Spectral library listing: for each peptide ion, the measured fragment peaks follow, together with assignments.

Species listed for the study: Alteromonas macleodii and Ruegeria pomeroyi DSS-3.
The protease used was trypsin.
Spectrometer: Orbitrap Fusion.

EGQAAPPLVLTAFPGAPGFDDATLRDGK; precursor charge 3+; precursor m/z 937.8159
1948.9830[12%] "y19"
1835.8843[19%] "y18"
1734.8436[17%] "y17"
1663.8073[27%] "y16"
1516.7369[100%] "y15"
1460.6418[12%]
1419.6838[12%] "y14"
1388.6536[8%]
1364.6664[17%]
1291.6256[49%] "y12"
1263.6165[8%]
1192.5780[8%]
1178.1207[94%] "y23^2"
1169.6166[10%]
1129.5936[8%] "y22^2"
1077.0565[8%]
1064.6160[11%]
1061.5389[10%]
990.4813[8%] "y9"
875.4567[23%] "y8"
839.5018[34%]
832.4099[8%] "y16^2"
830.4491[7%]
821.4935[9%]
811.5081[9%]
786.0820[19%]
785.7508[10%]
760.4293[28%] "y7"
758.8726[17%] "y15^2"
692.4324[26%]
674.4222[12%]
646.3162[31%] "y12^2"
621.3970[13%] "internal PPLVLT"
603.3858[9%]
520.3490[33%] "internal PPLVL"
492.3549[7%]
474.2860[7%]
457.2032[28%] "b5"
440.1767[10%] "b5-NH3"
439.1925[14%] "b5-H2O"
412.1814[19%]
407.2648[49%] "internal PPLV"
386.1656[23%] "b4"
379.2704[13%]
368.1559[51%] "b4-H2O"
351.1288[13%]
346.1710[12%]
341.1443[25%]
323.1346[18%]
315.1294[35%] "b3"
310.2120[10%] "internal PLV"
308.1961[33%] "internal PPL"
297.1188[96%] "b3-H2O"
272.1230[13%]
268.1653[7%]
258.1067[8%]
257.1239[13%] "internal GQA"
226.1184[9%] "internal PGA"
212.1027[7%]
211.1436[10%] "internal PL"
201.0869[11%]
186.0870[26%] "internal GQ"
169.0605[17%] "b2-H2O"
155.0813[13%] "internal PG"
Probability: 0.99

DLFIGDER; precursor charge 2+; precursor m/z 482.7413
864.4253[3%]
863.4448[5%]
804.3998[3%]
762.4010[9%]
761.3997[5%]
753.4615[26%]
736.3612[40%] "y6"
732.3667[21%]
719.3327[3%] "y6-NH3"
715.3539[3%]
714.3596[3%]
705.3321[4%]
693.3409[3%]
663.8486[3%]
658.3490[6%]
652.4140[6%]
603.3262[7%]
593.8303[6%]
589.2935[42%] "y5"
582.2924[3%]
564.2728[3%]
493.7927[3%]
476.2098[46%] "y4"
474.2832[5%]
471.2348[3%]
459.1817[4%] "y4-NH3"
423.2127[3%]
381.2127[3%]
376.1860[8%] "b3"
369.2245[12%]
361.1999[3%]
352.1974[6%]
344.1715[4%]
331.1642[3%]
304.1613[89%] "y2"
287.1337[5%] "y2-NH3"
286.1515[4%] "y2-H2O"
272.1634[4%]
269.1248[5%]
261.1599[4%] "internal LF"
259.0924[3%]
233.1647[22%] "internal LF-CO"
233.0951[7%]
229.1180[37%] "b2"
226.1184[3%]
218.1503[6%]
213.1593[5%]
209.1046[3%]
207.1126[3%]
205.1004[15%]
201.1233[100%] "a2"
193.0971[10%]
188.0741[3%]
187.1078[3%]
185.1648[17%]
183.1128[8%]
175.1189[37%] "y1"
173.1285[16%]
159.0917[5%]
159.0764[3%]
158.0912[6%] "y1-NH3"
157.1334[7%]
157.0970[21%]
156.1021[3%]
Probability: 0.99

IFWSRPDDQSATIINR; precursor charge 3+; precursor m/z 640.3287
1229.6096[13%] "y11"
1145.5281[3%] "b9"
1017.5206[11%]
972.4140[3%]
954.4048[4%]
946.4755[4%]
945.4745[3%]
905.3904[3%]
903.4490[35%] "y15^2"
902.5051[16%] "y8"
894.9418[6%] "y15-NH3^2"
894.4453[4%] "y15-H2O^2"
885.4827[3%] "y8-NH3"
885.3722[3%]
875.4495[4%]
874.4382[3%]
857.3865[3%]
829.9144[100%] "y14^2"
821.4069[16%] "y14-NH3^2"
820.9091[11%] "y14-H2O^2"
812.3956[2%]
804.4385[3%]
789.3678[3%]
774.4510[12%] "y7"
765.3652[2%]
757.3238[15%]
745.3952[3%]
736.8751[23%] "y13^2"
728.3683[5%] "y13-NH3^2"
727.8710[3%] "y13-H2O^2"
693.3596[4%] "y12^2"
690.3723[2%] "b5"
687.4135[13%] "y6"
685.3457[2%]
642.2975[8%]
632.3101[5%]
616.3769[23%] "y5"
571.2446[3%]
561.2726[4%]
515.3295[11%] "y4"
458.2720[2%]
430.2195[7%] "internal WSR"
402.2465[15%] "y3"
385.2182[4%] "y3-NH3"
334.1537[3%] "internal FW"
332.1967[3%]
328.1128[2%] "internal PDD"
306.1593[4%] "internal FW-CO"
289.1612[5%] "y2"
272.1344[6%] "y2-NH3"
261.1594[16%] "b2"
233.1644[61%] "a2"
227.1151[2%]
219.1125[7%]
215.1387[3%] "internal TI"
211.1435[2%]
191.1175[5%]
187.1438[5%] "internal TI-CO"
185.1283[3%]
183.1489[3%]
175.1187[14%] "y1"
175.0868[4%]
159.0914[23%] "imm(W)"
157.1335[2%]
Probability: 0.99

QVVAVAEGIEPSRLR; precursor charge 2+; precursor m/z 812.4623
1449.8163[6%] "b14"
1421.8036[4%] "a14"
1396.7964[9%] "y13"
1379.7654[9%] "y13-NH3"
1336.7266[6%] "b13"
1297.7178[13%] "y12"
1280.6980[10%] "y12-NH3"
1226.6840[9%] "y11"
1209.6649[9%] "y11-NH3"
1180.5424[6%]
1179.5417[4%]
1127.6188[19%] "y10"
1110.5886[20%] "y10-NH3"
1085.6050[4%]
1067.5938[4%]
1056.5765[8%] "y9"
1039.5538[8%] "y9-NH3"
996.5470[4%]
971.5156[5%]
929.5114[4%]
927.5375[23%] "y8"
910.5115[12%] "y8-NH3"
867.5020[5%] "b9"
803.9518[100%] "parent-NH3^2"
803.4572[40%] "parent-H2O^2"
794.9492[7%]
757.4313[4%] "y6"
748.4313[3%] "y14^2"
740.4061[9%] "y6-NH3"
698.8988[15%] "y13^2"
697.3840[4%] "b7"
649.3638[6%] "y12^2"
628.3880[35%] "y5"
613.8445[3%] "y11^2"
611.3614[11%] "y5-NH3"
568.3522[5%]
551.3204[4%] "b6-NH3"
497.3088[8%] "b5"
480.2826[9%] "b5-NH3"
479.3004[4%] "b5-H2O"
472.2880[3%]
464.2724[16%] "y8^2"
452.2859[3%]
398.2399[25%] "b4"
381.2118[17%] "b4-NH3"
380.2292[10%] "b4-H2O"
327.2021[18%] "b3"
310.1747[16%] "b3-NH3"
309.1913[9%] "b3-H2O"
299.1711[7%]
288.2025[5%] "y2"
282.1809[4%]
270.1811[4%] "internal VVA"
262.1502[5%]
228.1341[31%] "b2"
211.1076[3%] "b2-NH3"
210.1239[9%] "b2-H2O"
200.1392[32%] "a2"
185.1285[4%]
183.1127[15%]
182.1286[7%]
175.1189[26%] "y1"
171.1128[5%] "internal VA"
152.0567[7%]
Probability: 0.99

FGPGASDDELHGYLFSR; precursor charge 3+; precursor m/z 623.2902
1236.6019[7%] "y10"
1198.6787[9%]
1121.5743[7%] "y9"
1099.6099[10%]
992.5312[16%] "y8"
963.4381[8%]
946.5372[10%]
879.4460[58%] "y7"
861.4071[5%]
849.4841[5%]
832.3864[7%] "y15^2"
825.3348[8%]
803.4091[5%]
790.9347[7%]
785.3514[10%]
783.8622[50%] "y14^2"
778.4455[10%]
774.8597[7%] "y14-H2O^2"
755.3499[16%] "y13^2"
742.3875[100%] "y6"
719.8321[25%] "y12^2"
699.4515[5%]
690.3237[19%]
685.3672[18%] "y5"
676.3161[7%] "y11^2"
672.2448[6%]
665.3618[11%]
628.3460[5%]
618.8036[11%] "y10^2"
561.2908[5%] "y9^2"
556.3620[5%]
555.3580[5%]
555.2624[35%] "y15^3"
552.2886[5%] "y9-H2O^2"
543.2016[7%] "internal PGASDD"
527.6262[7%]
522.3034[18%] "y4"
496.7688[7%] "y8^2"
490.2104[5%]
447.1354[6%] "internal SDDE"
440.2270[34%] "y7^2"
428.1834[7%]
409.2198[14%] "y3"
383.1923[7%]
355.1970[5%]
318.0927[6%] "internal SDD"
284.1229[13%]
283.1397[8%] "internal GPGA"
262.1508[9%] "y2"
255.1449[13%]
245.1256[7%] "y2-NH3"
245.0764[6%] "internal DE"
226.1182[12%] "internal PGA"
216.0975[10%]
215.1385[5%]
213.0867[10%]
212.1026[12%] "internal GPG"
205.0969[10%] "b2"
197.1282[5%]
177.1020[11%] "a2"
175.1187[18%] "y1"
169.0971[5%]
159.0907[10%]
155.0813[31%] "internal GP"
Probability: 0.99

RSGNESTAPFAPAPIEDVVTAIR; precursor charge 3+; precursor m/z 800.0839
1286.6201[11%] "b13"
1280.7209[39%] "y12"
1258.6190[8%] "a13"
1118.5220[31%] "b11"
1112.6318[48%] "y10"
1098.6265[7%]
1090.5291[18%] "a11"
1086.5941[26%]
1049.0494[6%]
1048.5258[10%]
1047.4843[14%] "b10"
1015.5822[6%] "y9"
985.5456[28%]
982.4711[6%]
924.9608[24%]
914.5087[100%]
913.4553[6%]
902.4949[22%] "y8"
841.4182[6%]
803.3635[33%] "b8"
775.3618[8%]
773.4521[12%] "y7"
753.3276[6%]
718.3890[10%]
714.3122[6%] "b7-H2O"
669.3040[13%]
658.4257[9%] "y6"
605.3036[39%]
599.2520[7%]
598.2606[24%]
593.3676[7%]
581.2350[15%]
559.3558[7%] "y5"
556.8193[24%] "y10^2"
515.2250[40%]
450.7122[6%] "b9^2"
444.1874[17%]
416.1905[7%]
407.2653[9%]
399.1657[19%]
398.1659[8%]
393.1800[6%] "b8-H2O^2"
316.1655[12%] "internal APF"
316.1140[11%]
306.1444[13%]
294.1809[14%]
272.1721[6%]
269.1241[7%]
262.1186[12%]
245.1284[14%]
235.1075[44%]
219.1492[9%]
217.1335[15%]
213.0872[7%]
212.1033[6%]
211.1437[10%]
207.1127[56%]
201.0870[12%]
197.1287[6%]
183.1491[16%]
175.1189[18%] "y1"
173.0921[7%]
169.1333[6%]
169.0972[17%]
Probability: 0.99